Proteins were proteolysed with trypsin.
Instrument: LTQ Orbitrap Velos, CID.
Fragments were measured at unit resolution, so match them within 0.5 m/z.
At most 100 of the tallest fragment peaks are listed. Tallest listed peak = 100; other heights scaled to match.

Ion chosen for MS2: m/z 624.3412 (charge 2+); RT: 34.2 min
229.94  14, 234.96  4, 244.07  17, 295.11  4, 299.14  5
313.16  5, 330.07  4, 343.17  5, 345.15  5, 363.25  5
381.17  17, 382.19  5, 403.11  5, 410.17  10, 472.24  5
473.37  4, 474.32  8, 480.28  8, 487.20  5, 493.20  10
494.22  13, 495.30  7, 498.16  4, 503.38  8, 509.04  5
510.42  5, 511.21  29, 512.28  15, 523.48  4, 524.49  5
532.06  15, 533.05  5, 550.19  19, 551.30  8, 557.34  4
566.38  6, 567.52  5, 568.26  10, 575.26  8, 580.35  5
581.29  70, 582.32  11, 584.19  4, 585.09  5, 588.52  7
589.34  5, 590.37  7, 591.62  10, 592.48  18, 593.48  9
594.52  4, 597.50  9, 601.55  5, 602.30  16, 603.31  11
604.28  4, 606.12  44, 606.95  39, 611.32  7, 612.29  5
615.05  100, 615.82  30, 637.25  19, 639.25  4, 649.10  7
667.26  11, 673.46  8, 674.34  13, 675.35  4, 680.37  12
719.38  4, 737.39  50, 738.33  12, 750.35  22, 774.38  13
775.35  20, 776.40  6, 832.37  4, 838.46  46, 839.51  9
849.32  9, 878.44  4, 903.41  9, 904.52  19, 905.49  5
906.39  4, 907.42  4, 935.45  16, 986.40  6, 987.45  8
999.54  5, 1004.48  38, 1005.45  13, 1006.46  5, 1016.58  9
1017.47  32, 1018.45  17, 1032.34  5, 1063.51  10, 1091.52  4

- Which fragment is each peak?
  244.07 -> y2 | 381.17 -> y3 | 480.28 -> y4 | 581.29 -> y5 | 680.37 -> y6 | 737.39 -> y7 | 838.46 -> y8 | 410.17 -> b4 | 511.21 -> b5 | 568.26 -> b6 | 667.26 -> b7 | 1004.48 -> b10 | 363.25 -> y3-H2O | 719.38 -> y7-H2O | 493.20 -> b5-H2O | 494.22 -> b5-NH3 | 550.19 -> b6-H2O | 750.35 -> b8-H2O | 849.32 -> b9-H2O | 986.40 -> b10-H2O | 987.45 -> b10-NH3 | 615.05 -> precursor-H2O²⁺ | 551.30 -> b6-H2O+i | 582.32 -> y5+i | 738.33 -> y7+i | 839.51 -> y8+i | 1005.45 -> b10+i

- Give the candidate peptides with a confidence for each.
  (-17.03)-QIGQTGVTVHPK
Reliability: almost certain
Close rivals: none close

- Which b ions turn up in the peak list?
  b4, b5, b6, b7 and b10.